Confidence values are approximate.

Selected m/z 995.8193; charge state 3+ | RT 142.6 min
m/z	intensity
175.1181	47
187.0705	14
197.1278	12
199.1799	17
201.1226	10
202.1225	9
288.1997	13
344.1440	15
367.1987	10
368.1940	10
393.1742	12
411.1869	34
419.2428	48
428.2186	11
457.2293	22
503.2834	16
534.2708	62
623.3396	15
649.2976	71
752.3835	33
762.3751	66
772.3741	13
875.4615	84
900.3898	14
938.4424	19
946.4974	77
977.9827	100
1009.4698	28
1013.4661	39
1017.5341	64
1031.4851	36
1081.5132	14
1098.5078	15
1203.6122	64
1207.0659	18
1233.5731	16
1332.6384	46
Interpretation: GAMSIGESAGGLPPDTLVEGEAAILDDMIR
Posterior probability: 90%
Modifications: none
Elemental formula: C126H209N33O46S2
Monoisotopic mass: 2984.4471 Da
Matched intensity: 79%
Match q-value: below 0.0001
From protein: Hydroxydechloroatrazine ethylaminohydrolase, putative (SPO2957, Q5LP91)
Position in protein: 152-181
Precursor neutral mass: 2984.436 Da
Annotated peaks: 977.9827: y18++, 875.4615: y7, 946.4974: y8, 649.2976: y5, 762.3751: y6, 1203.6122: y11, 1017.5341: y9, 534.2708: y4, 419.2428: y3, 175.1181: y1, 1332.6384: y12, 1013.4661: b12-H2O, 1031.4851: b12, 411.1869: int(PPDT), 457.2293: int(ILDD), 344.1440: int(LDD), 623.3396: int(PPDTLV), 187.0705: int(GE), 900.3898: b11-H2O, 288.1997: y2, 201.1226: int(SI)

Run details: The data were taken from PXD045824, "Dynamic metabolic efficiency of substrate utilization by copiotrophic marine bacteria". Organisms in this study: Alteromonas macleodii and Ruegeria pomeroyi DSS-3. The sample: strain: DSS-3; material: cells; medium: acetate. Peptides were generated by digestion with trypsin. Data acquired on Orbitrap Fusion.